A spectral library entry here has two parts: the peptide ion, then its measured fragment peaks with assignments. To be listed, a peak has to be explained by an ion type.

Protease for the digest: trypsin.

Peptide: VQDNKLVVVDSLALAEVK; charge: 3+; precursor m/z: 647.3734
147.1129 = 31% <y1>; 157.1335 = 16% <internal-LA-CO>; 171.1489 = 25% <internal-VV-CO>; 173.1285 = 6% <internal-SL-CO>; 185.1281 = 17% <internal-LA>;
187.1075 = 5% <internal-VD-CO>; 199.1440 = 15% <internal-VV>; 201.0867 = 16% <internal-AE>; 201.1234 = 19% <internal-SL>; 203.0660 = 7% <internal-DS>;
211.1079 = 8% <b2-NH3>; 215.1026 = 12% <internal-VD>; 228.1336 = 42% <b2>; 246.1806 = 32% <y2>; 272.1595 = 6% <internal-SLA>;
314.1708 = 18% <internal-VVD>; 357.2136 = 25% <y3-H2O>; 375.2222 = 17% <y3>; 387.1887 = 8% <internal-DSLA>; 399.2304 = 15% <b7^2+>;
440.2510 = 6% <b8-NH3^2+>; 446.2634 = 36% <y4>; 448.7623 = 12% <b8^2+>; 471.2560 = 5% <internal-DNKL>; 555.8079 = 17% <b10^2+>;
559.3452 = 47% <y5>; 568.2688 = 5% <b5-NH3>; 585.3062 = 14% <b5>; 590.3229 = 7% <b11-H2O^2+>; 599.3303 = 12% <b11^2+>;
630.3821 = 100% <y6>; 669.3964 = 6% <y13-H2O^2+>; 680.3669 = 6% <b6-H2O>; 681.3613 = 13% <b6-NH3>; 698.3819 = 58% <b6>;
743.4722 = 30% <y7>; 780.4161 = 16% <b7-NH3>; 797.4504 = 95% <b7>; 830.4971 = 58% <y8>; 879.4951 = 5% <b8-NH3>;
896.5202 = 86% <b8>; 945.5245 = 99% <y9>; 995.5887 = 6% <b9>; 1044.5935 = 49% <y10>; 1143.6622 = 23% <y11>;
1242.7173 = 7% <y12>
Match confidence: 99%